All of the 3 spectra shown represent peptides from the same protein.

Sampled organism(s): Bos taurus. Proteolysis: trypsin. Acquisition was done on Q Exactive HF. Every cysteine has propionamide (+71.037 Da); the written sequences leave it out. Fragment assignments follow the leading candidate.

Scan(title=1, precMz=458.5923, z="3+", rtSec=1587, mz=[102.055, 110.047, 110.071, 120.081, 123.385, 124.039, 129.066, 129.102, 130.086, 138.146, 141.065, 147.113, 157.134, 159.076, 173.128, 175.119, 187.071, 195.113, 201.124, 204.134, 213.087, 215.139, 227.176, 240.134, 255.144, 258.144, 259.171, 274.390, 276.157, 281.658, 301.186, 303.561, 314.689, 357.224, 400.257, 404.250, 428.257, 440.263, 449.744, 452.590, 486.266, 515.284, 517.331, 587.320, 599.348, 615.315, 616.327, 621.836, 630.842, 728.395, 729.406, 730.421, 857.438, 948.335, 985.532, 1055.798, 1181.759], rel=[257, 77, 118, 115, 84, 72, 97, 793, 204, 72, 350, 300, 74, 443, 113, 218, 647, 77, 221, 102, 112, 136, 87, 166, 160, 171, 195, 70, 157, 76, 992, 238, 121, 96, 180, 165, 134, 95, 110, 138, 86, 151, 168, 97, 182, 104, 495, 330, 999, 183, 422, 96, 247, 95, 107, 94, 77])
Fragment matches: 630.842 -> y10++, 129.102 -> y1-H2O+, 621.836 -> y10-H2O++, 147.113 -> y1+, 102.055 -> Imm-E, 857.438 -> b7+, 201.124 -> b2+, 130.086 -> y1-NH3+, 259.171 -> y4++, 728.395 -> b6+, 599.348 -> b5+, 258.144 -> y2-H2O+, 517.331 -> y4+, 404.250 -> y3+, 276.157 -> y2+, 452.590 -> prec-H2O+++, 314.689 -> y5-H2O++, 173.128 -> a2+, 587.320 -> y9++, 357.224 -> b3+, 486.266 -> internal-SRLE
Leading candidate: LSRLEEELKEK
Chance of being right: 0.99
Probable second peptide in the scan: GELTDVPGK (2+), giving 187.071 -> b2+, 204.134 -> y2+, 301.186 -> y3+, 400.257 -> y4+, 515.284 -> y5+, 616.327 -> y6+

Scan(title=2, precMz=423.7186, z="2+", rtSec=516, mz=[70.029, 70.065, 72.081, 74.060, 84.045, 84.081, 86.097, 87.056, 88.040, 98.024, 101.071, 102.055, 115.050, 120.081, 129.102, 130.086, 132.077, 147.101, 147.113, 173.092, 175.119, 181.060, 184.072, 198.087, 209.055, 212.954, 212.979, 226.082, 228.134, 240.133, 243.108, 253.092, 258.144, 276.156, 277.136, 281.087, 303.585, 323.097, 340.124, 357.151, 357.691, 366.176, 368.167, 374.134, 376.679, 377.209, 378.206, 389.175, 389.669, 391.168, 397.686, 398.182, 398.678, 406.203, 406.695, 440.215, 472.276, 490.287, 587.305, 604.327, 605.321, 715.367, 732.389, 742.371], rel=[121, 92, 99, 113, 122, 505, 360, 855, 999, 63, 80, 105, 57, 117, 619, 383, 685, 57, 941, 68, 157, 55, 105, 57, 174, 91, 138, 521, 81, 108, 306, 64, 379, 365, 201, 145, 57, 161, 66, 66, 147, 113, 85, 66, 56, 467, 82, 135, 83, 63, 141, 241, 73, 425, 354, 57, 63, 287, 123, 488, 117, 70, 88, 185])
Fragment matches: 147.113 -> y1+, 87.056 -> a1+, 129.102 -> y1-H2O+, 226.082 -> b2-NH3+, 84.081 -> Imm-K-NH3, 604.327 -> y5+, 130.086 -> y1-NH3+, 258.144 -> y2-H2O+, 276.156 -> y2+, 86.097 -> Imm-L/I, 243.108 -> b2+, 490.287 -> y4+, 357.691 -> y6-H2O++, 587.305 -> y5-NH3+, 84.045 -> Imm-E-H2O, 74.060 -> Imm-T, 102.055 -> Imm-E, 732.389 -> y6+, 228.134 -> internal-NL, 101.071 -> Imm-Q, 715.367 -> y6-NH3+, 357.151 -> b3+, 340.124 -> b3-NH3+, 472.276 -> y4-H2O+
Leading candidate: NQNLTEK
Chance of being right: 0.99

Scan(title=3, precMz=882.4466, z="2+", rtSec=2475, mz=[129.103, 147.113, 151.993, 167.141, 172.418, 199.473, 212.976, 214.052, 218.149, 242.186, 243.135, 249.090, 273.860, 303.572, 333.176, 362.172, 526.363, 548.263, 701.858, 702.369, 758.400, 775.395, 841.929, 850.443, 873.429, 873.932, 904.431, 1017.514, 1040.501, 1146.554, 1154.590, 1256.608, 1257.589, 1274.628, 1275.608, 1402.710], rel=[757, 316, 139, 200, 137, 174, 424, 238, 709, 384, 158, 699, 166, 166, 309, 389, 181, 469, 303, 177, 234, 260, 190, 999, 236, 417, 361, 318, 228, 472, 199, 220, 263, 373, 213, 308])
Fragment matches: 850.443 -> prec-CH4SO++, 129.103 -> y1-H2O+, 218.149 -> y2+, 249.090 -> b2+, 1146.554 -> y10+, 548.263 -> y5+, 873.932 -> prec-NH3++, 362.172 -> b3+, 242.186 -> internal-LK, 1274.628 -> y11+, 904.431 -> y8+, 1017.514 -> y9+, 147.113 -> y1+, 333.176 -> y3+, 1402.710 -> y12+, 701.858 -> y12++, 1257.589 -> y11-NH3+, 775.395 -> y7+, 873.429 -> prec-H2O++, 758.400 -> y13++, 1256.608 -> y11-H2O+, 243.135 -> internal-EI
Leading candidate: TM[+15.9949]LKQEIENLSQDAK
Chance of being right: 0.99

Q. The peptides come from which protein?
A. Early endosome antigen 1 (EEA1, A0AAA9T7M1).

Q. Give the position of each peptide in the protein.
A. NQNLTEK (359-365), LSRLEEELKEK (517-527), TMLKQEIENLSQDAK (865-879).

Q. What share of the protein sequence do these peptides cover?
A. 33 of 1466 amino acid residues (2%).